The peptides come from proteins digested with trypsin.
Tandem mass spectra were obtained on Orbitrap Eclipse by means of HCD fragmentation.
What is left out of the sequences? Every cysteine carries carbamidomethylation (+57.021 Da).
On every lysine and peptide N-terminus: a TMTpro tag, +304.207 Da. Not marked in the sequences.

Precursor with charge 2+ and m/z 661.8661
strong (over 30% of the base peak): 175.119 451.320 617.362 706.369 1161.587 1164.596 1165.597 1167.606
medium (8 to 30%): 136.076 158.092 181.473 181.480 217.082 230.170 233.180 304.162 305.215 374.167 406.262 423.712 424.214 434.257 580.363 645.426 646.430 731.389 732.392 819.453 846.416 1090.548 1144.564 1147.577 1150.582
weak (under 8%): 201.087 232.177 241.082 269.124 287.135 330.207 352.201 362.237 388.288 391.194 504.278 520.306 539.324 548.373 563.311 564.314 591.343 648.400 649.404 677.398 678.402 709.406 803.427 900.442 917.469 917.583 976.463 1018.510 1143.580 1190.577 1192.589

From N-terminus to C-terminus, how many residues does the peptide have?
The peptide is 9 residues long.

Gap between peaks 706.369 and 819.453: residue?
A difference of 113.084 is observed; it matches leucine or isoleucine (L/I), residue mass 113.084.

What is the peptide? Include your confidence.
TNADLLSER [0.99]

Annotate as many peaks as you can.
158.092: y1-NH3
175.119: y1
287.135: y2-NH3
304.162: y2
305.215: cleaved tag
374.167: y3-NH3
391.194: y3
406.262: b1
504.278: y4
520.306: b2
591.343: b3
617.362: y5
706.369: b4
732.392: y6
803.427: y7
819.453: b5
900.442: y8-NH3
917.469: y8

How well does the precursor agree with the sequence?
Referenced to the computed m/z of 661.8654, the error is +1.1 ppm.

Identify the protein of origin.
Cingulin-like protein 1 (Cgnl1, Q6AW69, Mus musculus), residues 1078 to 1086.

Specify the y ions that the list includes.
y1, y2, y3, y4, y5, y6, y7 and y8.